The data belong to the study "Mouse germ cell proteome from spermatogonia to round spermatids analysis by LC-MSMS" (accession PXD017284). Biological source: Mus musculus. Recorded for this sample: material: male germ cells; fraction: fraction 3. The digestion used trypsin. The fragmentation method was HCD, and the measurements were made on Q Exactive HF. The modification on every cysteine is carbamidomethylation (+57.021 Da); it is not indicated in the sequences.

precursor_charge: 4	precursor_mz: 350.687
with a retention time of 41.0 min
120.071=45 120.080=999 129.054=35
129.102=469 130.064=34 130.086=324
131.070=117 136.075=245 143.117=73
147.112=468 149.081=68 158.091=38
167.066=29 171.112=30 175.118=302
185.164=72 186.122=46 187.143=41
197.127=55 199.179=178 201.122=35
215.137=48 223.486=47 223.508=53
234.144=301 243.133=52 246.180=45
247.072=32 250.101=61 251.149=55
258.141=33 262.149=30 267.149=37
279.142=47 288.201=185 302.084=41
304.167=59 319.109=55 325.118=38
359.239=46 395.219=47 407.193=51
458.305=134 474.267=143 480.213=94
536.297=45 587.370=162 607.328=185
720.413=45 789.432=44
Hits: {"HRLEAISIMDSK": "99%"}
Elemental formula: C59H102N18O19S
Share of listed intensity explained: 35%
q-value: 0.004
Source protein: Valine--tRNA ligase (Vars1, Q9Z1Q9)
Position in protein: 606-617
Taxon: Mus musculus
Neutral mass: 1398.719 Da
Peak annotations: 147.112 is y1, 234.144 is y2, 480.213 is y4, 536.297 is b4, 607.328 is b5, 304.167 is b5++, 720.413 is b6, 129.102 is y1-H2O, 130.086 is y1-NH3, 789.432 is b7-H2O, 395.219 is b7-H2O++